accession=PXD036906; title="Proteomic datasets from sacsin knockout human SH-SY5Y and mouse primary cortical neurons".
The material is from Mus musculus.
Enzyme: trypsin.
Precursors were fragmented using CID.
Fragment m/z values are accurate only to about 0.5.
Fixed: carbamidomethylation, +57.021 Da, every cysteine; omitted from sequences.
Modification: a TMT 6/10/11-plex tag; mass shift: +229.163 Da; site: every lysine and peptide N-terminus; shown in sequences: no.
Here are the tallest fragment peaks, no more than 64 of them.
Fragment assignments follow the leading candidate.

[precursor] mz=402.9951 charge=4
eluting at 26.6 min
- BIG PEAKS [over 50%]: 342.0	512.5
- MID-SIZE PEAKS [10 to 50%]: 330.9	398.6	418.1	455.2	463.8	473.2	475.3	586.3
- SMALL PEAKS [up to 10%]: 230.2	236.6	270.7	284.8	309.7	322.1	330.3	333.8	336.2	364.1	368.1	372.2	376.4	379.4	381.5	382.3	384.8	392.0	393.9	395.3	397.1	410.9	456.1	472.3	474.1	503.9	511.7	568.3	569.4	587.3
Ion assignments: 330.9 y3^2 | 342.0 y6^3 or b5^2 | 372.2 b2 | 376.4 y1 | 398.6 p-H2O^4 | 410.9 b6^2 | 463.8 y5^2 | 473.2 b3 | 474.1 b3 iso1 | 475.3 b7^2 | 512.5 y6^2 | 568.3 b4-H2O | 569.4 b4-H2O iso1 | 586.3 b4 | 587.3 b4 iso1
ID: AATLPHEQRK
Estimated probability: 0.99
Mods: only the fixed ones; Elemental formula: C65[13C]8H123N19[15N]2O19; Monoisotopic mass: 1607.9513 Da; Precursor mass error: -0.0 ppm; Matched intensity: 81%; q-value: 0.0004; Residues the ladder does not order: A1-A2, Q8-R9